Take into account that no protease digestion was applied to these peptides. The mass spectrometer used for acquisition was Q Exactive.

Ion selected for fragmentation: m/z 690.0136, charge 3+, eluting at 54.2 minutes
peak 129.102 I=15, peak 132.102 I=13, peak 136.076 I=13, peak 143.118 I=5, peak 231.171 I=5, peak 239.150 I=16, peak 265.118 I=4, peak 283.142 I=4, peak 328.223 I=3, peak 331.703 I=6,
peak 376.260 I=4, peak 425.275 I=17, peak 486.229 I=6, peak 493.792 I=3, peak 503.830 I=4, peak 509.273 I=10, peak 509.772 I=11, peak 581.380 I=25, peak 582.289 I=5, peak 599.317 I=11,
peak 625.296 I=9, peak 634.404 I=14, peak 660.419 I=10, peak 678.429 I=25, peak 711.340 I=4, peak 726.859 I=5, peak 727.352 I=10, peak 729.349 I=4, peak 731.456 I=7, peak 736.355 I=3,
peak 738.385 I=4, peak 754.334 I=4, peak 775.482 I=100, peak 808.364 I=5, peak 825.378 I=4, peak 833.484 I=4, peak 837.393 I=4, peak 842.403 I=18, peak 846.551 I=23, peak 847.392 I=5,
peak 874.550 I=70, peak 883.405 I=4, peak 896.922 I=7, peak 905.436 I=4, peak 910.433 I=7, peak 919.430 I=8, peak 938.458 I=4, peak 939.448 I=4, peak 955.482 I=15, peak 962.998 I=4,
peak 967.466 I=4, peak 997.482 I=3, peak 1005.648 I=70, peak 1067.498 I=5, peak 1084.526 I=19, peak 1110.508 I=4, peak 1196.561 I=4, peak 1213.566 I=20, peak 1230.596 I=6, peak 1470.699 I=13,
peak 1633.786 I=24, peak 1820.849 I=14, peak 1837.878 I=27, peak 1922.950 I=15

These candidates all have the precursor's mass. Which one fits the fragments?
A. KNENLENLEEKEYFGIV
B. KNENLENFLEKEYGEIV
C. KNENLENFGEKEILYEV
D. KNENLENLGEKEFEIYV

Answer: A
Counting the matched b and y ions gives 12 for A, 6 for B, 3 for C and 4 for D.

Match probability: 99%
Ions assigned: 136.076 (Imm-Y); 231.171 (y2); 486.229 (b4); 582.289 (b5-NH3); 599.317 (b5); 711.340 (b6-NH3); 726.859 (b12-H2O²⁺); 727.352 (y6); 825.378 (b7-NH3); 842.403 (b7); 910.433 (b15-H2O²⁺); 919.430 (b15²⁺); 938.458 (b8-NH3); 955.482 (b8); 967.466 (y8-NH3); 1067.498 (b9-NH3); 1084.526 (b9); 1196.561 (b10-NH3); 1213.566 (b10); 1470.699 (b12); 1633.786 (b13); 1820.849 (b15-NH3); 1837.878 (b15)